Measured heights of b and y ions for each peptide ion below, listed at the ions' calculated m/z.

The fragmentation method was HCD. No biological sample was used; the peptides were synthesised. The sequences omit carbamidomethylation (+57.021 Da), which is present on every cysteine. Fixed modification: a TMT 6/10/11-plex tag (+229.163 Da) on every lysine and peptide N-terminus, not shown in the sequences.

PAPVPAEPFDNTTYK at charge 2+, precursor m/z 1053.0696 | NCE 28
1. 327.223=0.02 [b1]
2. 376.276=0.27 [y1]
3. 398.260=1.00 [b2]
4. 495.313=0.07 [b3]
5. 539.339=0.13 [y2]
6. 594.381=0.88 [b4]
7. 607.816=0.02 [y8^2]
8. 640.387=0.08 [y3]
9. 741.434=0.04 [y4]
10. 756.383=0.06 [y11^2]
11. 762.471=0.07 [b6]
12. 854.443=0.03 [y13^2]
13. 855.477=0.27 [y5]
14. 891.514=0.24 [b7]
15. 970.504=0.03 [y6]
16. 1117.573=0.01 [y7]
17. 1214.625=0.17 [y8]
18. 1250.662=0.08 [b10]
19. 1343.668=0.02 [y9]
20. 1511.758=0.14 [y11]
21. 1707.879=0.04 [y13]

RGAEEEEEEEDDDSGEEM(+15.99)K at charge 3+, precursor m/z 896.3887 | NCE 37
1. 257.669=0.01 [b3^2]
2. 262.159=0.03 [y2^2]
3. 322.190=0.14 [b4^2]
4. 326.681=0.03 [y3^2]
5. 376.276=0.57 [y1]
6. 386.271=0.10 [b1]
7. 386.711=0.21 [b5^2]
8. 419.713=0.01 [y5^2]
9. 443.293=0.02 [b2]
10. 451.232=0.34 [b6^2]
11. 463.229=0.01 [y6^2]
12. 514.330=0.04 [b3]
13. 515.754=0.53 [b7^2]
14. 523.311=0.23 [y2]
15. 580.275=0.77 [b8^2]
16. 643.372=0.12 [b4]
17. 644.796=0.74 [b9^2]
18. 652.354=0.24 [y3]
19. 700.290=0.05 [y10^2]
20. 709.318=0.42 [b10^2]
21. 766.831=0.77 [b11^2]
22. 772.415=0.13 [b5]
23. 781.396=0.09 [y4]
24. 824.345=0.72 [b12^2]
25. 838.418=0.19 [y5]
26. 881.858=1.00 [b13^2]
27. 901.458=0.16 [b6]
28. 953.885=0.14 [b15^2]
29. 1018.406=0.20 [b16^2]
30. 1030.500=0.21 [b7]
31. 1040.477=0.09 [y7]
32. 1082.927=0.13 [b17^2]
33. 1155.504=0.08 [y8]
34. 1159.543=0.18 [b8]
35. 1270.531=0.05 [y9]
36. 1288.585=0.13 [b9]
37. 1399.573=0.03 [y10]
38. 1417.628=0.06 [b10]
39. 1528.616=0.01 [y11]
40. 1532.655=0.06 [b11]
41. 1647.682=0.04 [b12]
42. 1762.709=0.05 [b13]

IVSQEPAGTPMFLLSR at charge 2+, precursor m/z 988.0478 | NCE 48
1. 175.119=0.33 [y1]
2. 262.151=0.10 [y2]
3. 343.254=1.00 [b1]
4. 375.235=0.06 [y3]
5. 442.323=0.46 [b2]
6. 488.319=0.06 [y4]
7. 529.355=0.25 [b3]
8. 635.388=0.03 [y5]
9. 657.413=0.18 [b4]
10. 766.428=0.02 [y6]
11. 786.456=0.29 [b5]
12. 863.481=0.09 [y7]
13. 883.509=0.02 [b6]
14. 954.546=0.02 [b7]
15. 1011.567=0.03 [b8]
16. 1021.550=0.02 [y9]
17. 1112.615=0.02 [b9]
18. 1189.640=0.08 [y11]

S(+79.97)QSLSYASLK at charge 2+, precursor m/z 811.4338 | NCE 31
1. 376.276=1.00 [y1]
2. 397.169=0.28 [b1]
3. 489.360=0.33 [y2]
4. 525.227=0.02 [b2]
5. 576.392=0.59 [y3]
6. 612.259=0.05 [b3]
7. 647.429=0.45 [y4]
8. 725.343=0.03 [b4]
9. 810.492=0.32 [y5]
10. 897.524=0.46 [y6]
11. 1010.608=0.14 [y7]
12. 1046.476=0.02 [b7]
13. 1097.640=0.17 [y8]
14. 1225.699=0.10 [y9]

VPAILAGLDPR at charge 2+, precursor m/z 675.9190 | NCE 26
1. 272.172=1.00 [y2]
2. 329.239=0.16 [b1]
3. 610.413=0.02 [b4]
4. 723.497=0.02 [b5]
5. 794.534=0.02 [b6]
6. 1022.599=0.13 [y10]
7. 1079.666=0.70 [b9]

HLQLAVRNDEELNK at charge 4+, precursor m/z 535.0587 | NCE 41
1. 184.118=0.07 [b1^2]
2. 240.660=0.04 [b2^2]
3. 304.690=0.31 [b3^2]
4. 361.232=0.07 [b4^2]
5. 367.229=1.00 [b1]
6. 376.276=0.50 [y1]
7. 396.750=0.04 [b5^2]
8. 426.249=0.03 [b9^3]
9. 480.313=0.49 [b2]
10. 490.319=0.94 [y2]
11. 524.335=0.03 [b7^2]
12. 581.356=0.03 [b8^2]
13. 603.403=0.23 [y3]
14. 608.372=0.27 [b3]
15. 623.833=0.02 [y8^2]
16. 638.870=0.59 [b9^2]
17. 673.367=0.06 [y9^2]
18. 703.391=0.39 [b10^2]
19. 708.886=0.17 [y10^2]
20. 721.456=0.07 [b4]
21. 732.445=0.05 [y4]
22. 765.428=0.16 [y11^2]
23. 767.912=0.30 [b11^2]
24. 792.493=0.06 [b5]
25. 824.454=0.01 [b12^2]
26. 829.457=0.02 [y12^2]
27. 861.488=0.05 [y5]
28. 891.561=0.03 [b6]
29. 1090.558=0.02 [y7]

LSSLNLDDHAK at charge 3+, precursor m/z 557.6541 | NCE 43
1. 292.690=0.21 [y3^2]
2. 343.254=0.22 [b1]
3. 350.203=0.05 [y4^2]
4. 376.276=0.58 [y1]
5. 407.716=0.03 [y5^2]
6. 430.286=0.19 [b2]
7. 447.313=1.00 [y2]
8. 464.258=0.02 [y6^2]
9. 517.318=0.48 [b3]
10. 584.372=0.17 [y3]
11. 612.825=0.02 [b9^2]
12. 630.402=0.26 [b4]
13. 699.399=0.07 [y4]
14. 744.445=0.28 [b5]
15. 814.426=0.05 [y5]
16. 857.529=0.03 [b6]
17. 927.510=0.01 [y6]
18. 972.556=0.05 [b7]
19. 1087.583=0.07 [b8]

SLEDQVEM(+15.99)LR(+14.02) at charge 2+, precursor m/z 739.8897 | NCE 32
1. 189.135=0.92 [y1]
2. 302.219=0.18 [y2]
3. 317.202=0.55 [b1]
4. 430.286=0.28 [b2]
5. 449.254=0.12 [y3]
6. 559.329=0.34 [b3]
7. 578.297=0.03 [y4]
8. 674.356=1.00 [b4]
9. 677.365=0.04 [y5]
10. 802.414=0.34 [b5]
11. 805.424=0.16 [y6]
12. 901.483=0.23 [b6]
13. 920.451=0.04 [y7]
14. 1030.525=0.25 [b7]
15. 1049.493=0.04 [y8]
16. 1162.577=0.03 [y9]
17. 1177.561=0.06 [b8]
18. 1290.645=0.04 [b9]

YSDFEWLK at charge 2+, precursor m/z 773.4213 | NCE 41
1. 376.276=0.76 [y1]
2. 393.234=0.32 [b1]
3. 480.266=0.15 [b2]
4. 489.360=0.38 [y2]
5. 595.292=1.00 [b3]
6. 675.439=0.28 [y3]
7. 742.361=0.27 [b4]
8. 804.482=0.10 [y4]
9. 871.404=0.75 [b5]
10. 951.550=0.16 [y5]
11. 1057.483=0.21 [b6]
12. 1066.577=0.03 [y6]
13. 1153.609=0.08 [y7]
14. 1170.567=0.05 [b7]

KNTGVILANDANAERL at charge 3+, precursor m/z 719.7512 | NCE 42
1. 132.102=0.01 [y1]
2. 288.203=0.15 [y2]
3. 294.218=0.06 [b1^2]
4. 351.239=0.08 [b2^2]
5. 401.763=0.17 [b3^2]
6. 417.246=0.03 [y3]
7. 430.274=1.00 [b4^2]
8. 479.808=0.86 [b5^2]
9. 488.283=0.06 [y4]
10. 536.350=0.49 [b6^2]
11. 587.428=0.07 [b1]
12. 592.892=0.18 [b7^2]
13. 602.326=0.05 [y5]
14. 628.411=0.06 [b8^2]
15. 673.363=0.37 [y6]
16. 685.432=0.01 [b9^2]
17. 701.471=0.05 [b2]
18. 742.945=0.08 [b10^2]
19. 788.390=0.05 [y7]
20. 802.519=0.05 [b3]
21. 859.540=0.13 [b4]
22. 902.433=0.08 [y8]
23. 958.609=0.12 [b5]
24. 973.470=0.21 [y9]
25. 1071.693=0.04 [b6]
26. 1086.554=0.12 [y10]
27. 1184.777=0.01 [b7]
28. 1199.638=0.04 [y11]
29. 1298.706=0.01 [y12]

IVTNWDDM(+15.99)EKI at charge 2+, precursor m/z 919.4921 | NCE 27
1. 343.254=1.00 [b1]
2. 442.323=0.75 [b2]
3. 489.360=0.50 [y2]
4. 543.370=0.25 [b3]
5. 657.413=0.25 [b4]
6. 765.438=0.50 [y4]
7. 853.945=1.00 [b10^2]
8. 880.465=0.50 [y5]
9. 958.520=0.75 [b6]
10. 1073.547=0.50 [b7]
11. 1396.662=0.25 [y9]
12. 1495.730=0.25 [y10]

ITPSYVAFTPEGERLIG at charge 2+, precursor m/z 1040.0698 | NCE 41
1. 343.254=1.00 [b1]
2. 444.302=0.41 [b2]
3. 458.309=0.19 [y4]
4. 628.387=0.13 [b4]
5. 644.373=0.32 [y6]
6. 791.450=0.20 [b5]
7. 870.468=0.16 [y8]
8. 890.518=0.11 [b6]
9. 961.556=0.14 [b7]
10. 971.516=0.06 [y9]
11. 1108.624=0.04 [b8]
12. 1118.584=0.07 [y10]
13. 1189.621=0.09 [y11]
14. 1209.672=0.04 [b9]
15. 1288.690=0.06 [y12]
16. 1538.785=0.03 [y14]
17. 1635.838=0.10 [y15]

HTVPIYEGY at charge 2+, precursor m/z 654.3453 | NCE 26
1. 182.081=0.14 [y1]
2. 239.103=0.13 [y2]
3. 332.703=0.11 [b4^2]
4. 367.229=0.03 [b1]
5. 368.145=0.05 [y3]
6. 389.245=0.21 [b5^2]
7. 468.277=0.11 [b2]
8. 470.776=0.14 [b6^2]
9. 531.209=0.10 [y4]
10. 535.298=0.19 [b7^2]
11. 563.808=0.11 [b8^2]
12. 567.345=1.00 [b3]
13. 664.398=0.04 [b4]
14. 741.345=0.23 [y6]
15. 777.482=0.61 [b5]
16. 940.545=0.25 [b6]
17. 1069.588=0.10 [b7]
18. 1126.609=0.05 [b8]

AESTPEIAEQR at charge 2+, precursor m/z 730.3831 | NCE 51
1. 175.119=1.00 [y1]
2. 301.207=0.70 [b1]
3. 303.178=0.73 [y2]
4. 430.250=0.88 [b2]
5. 432.220=0.05 [y3]
6. 503.257=0.11 [y4]
7. 517.282=0.68 [b3]
8. 616.341=0.16 [y5]
9. 618.330=0.75 [b4]
10. 715.382=0.02 [b5]
11. 745.384=0.02 [y6]
12. 842.437=0.08 [y7]
13. 844.425=0.37 [b6]
14. 957.509=0.02 [b7]
15. 1030.516=0.02 [y9]